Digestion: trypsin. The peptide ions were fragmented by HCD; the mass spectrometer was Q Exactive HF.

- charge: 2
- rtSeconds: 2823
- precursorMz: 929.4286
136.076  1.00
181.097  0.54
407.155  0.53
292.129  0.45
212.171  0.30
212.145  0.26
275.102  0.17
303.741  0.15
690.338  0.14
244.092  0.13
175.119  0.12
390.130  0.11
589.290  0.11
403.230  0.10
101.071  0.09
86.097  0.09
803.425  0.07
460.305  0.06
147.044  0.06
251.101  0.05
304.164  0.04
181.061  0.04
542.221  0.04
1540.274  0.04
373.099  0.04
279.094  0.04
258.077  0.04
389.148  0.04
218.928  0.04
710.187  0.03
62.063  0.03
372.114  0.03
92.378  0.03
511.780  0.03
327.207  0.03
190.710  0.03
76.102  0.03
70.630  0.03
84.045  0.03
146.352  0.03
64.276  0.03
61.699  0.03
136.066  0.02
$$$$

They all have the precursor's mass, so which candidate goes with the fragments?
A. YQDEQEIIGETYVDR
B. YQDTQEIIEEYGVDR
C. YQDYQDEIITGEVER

C
b and y ions with a match: 3 for A, 3 for B and 8 for C.

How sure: confident
Peak identities:
84.045: imm. E-H2O
86.097: imm. L/I
101.071: imm. Q
136.076: imm. Y
175.119: y1
244.092: internal-QD
275.102: b2-NH3
292.129: b2
304.164: y2
389.148: b3-H2O
390.130: b3-NH3
403.230: y3
407.155: b3
589.290: y5
690.338: y6
803.425: y7